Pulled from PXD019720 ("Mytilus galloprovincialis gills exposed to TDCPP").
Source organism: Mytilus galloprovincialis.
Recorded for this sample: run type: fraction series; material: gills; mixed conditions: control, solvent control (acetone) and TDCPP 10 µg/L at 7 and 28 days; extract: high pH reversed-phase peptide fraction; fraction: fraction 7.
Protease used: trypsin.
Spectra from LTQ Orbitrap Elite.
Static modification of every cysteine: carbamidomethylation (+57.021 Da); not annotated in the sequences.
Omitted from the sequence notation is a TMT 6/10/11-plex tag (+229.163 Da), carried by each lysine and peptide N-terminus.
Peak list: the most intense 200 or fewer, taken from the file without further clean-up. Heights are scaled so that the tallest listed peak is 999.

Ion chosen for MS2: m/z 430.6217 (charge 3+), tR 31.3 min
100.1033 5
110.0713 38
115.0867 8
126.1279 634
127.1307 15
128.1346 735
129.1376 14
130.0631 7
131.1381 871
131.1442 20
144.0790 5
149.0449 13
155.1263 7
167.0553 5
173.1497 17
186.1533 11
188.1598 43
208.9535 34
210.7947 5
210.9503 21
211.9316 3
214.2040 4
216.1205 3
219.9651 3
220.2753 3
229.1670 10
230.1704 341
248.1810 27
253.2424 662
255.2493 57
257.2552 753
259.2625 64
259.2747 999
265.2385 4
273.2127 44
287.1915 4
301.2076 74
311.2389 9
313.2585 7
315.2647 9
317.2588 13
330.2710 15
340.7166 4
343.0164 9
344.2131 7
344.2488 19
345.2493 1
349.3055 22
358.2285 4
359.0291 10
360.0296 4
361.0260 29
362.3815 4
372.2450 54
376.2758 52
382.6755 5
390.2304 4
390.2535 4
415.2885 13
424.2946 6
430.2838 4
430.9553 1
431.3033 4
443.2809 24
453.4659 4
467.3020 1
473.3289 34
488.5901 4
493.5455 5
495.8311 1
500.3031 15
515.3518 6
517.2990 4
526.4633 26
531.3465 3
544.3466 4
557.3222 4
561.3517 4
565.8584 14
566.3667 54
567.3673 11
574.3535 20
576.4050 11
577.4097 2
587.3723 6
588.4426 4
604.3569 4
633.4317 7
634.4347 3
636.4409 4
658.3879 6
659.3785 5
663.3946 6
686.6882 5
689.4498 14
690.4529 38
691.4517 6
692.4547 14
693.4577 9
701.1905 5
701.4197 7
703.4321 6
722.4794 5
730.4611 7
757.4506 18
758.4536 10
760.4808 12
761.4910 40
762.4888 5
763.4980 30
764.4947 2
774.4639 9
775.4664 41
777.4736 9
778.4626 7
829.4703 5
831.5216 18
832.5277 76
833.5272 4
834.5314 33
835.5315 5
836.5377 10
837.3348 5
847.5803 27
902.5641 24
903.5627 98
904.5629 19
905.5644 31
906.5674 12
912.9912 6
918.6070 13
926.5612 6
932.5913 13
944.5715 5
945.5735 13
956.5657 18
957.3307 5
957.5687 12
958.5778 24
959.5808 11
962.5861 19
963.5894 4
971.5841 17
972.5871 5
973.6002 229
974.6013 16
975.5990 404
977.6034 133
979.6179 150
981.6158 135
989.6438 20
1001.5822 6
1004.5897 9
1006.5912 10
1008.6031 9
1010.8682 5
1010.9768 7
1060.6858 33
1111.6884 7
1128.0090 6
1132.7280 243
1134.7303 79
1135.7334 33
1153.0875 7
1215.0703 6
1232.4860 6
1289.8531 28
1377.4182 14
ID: AAAGGKK
Confidence: fairly high
Could also be: none in contention
Modified residues: only the fixed ones; Molecular formula: C49[13C]12H107N12[15N]3O14; Theoretical neutral mass: 1288.8436 Da; Explained intensity: 35%; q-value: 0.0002; Source protein: Poly [ADP-ribose] polymerase (MGAL_10B072802, A0A8B6CNC1)
Fragment matches: 126.1279 is reporter, 127.1307 is reporter, 128.1346 is reporter, 129.1376 is reporter, 131.1381 is reporter, 131.1442 is reporter, 230.1704 is cleaved tag, 273.2127 is a1, 301.2076 is b1, 344.2488 is a2, 345.2493 is a2 isotope, 372.2450 is b2, 376.2758 is y1, 415.2885 is a3, 424.2946 is y4 2+, 443.2809 is b3, 500.3031 is b4, 557.3222 is b5, 847.5803 is y4, 918.6070 is y5, 989.6438 is y6, 1289.8531 is prec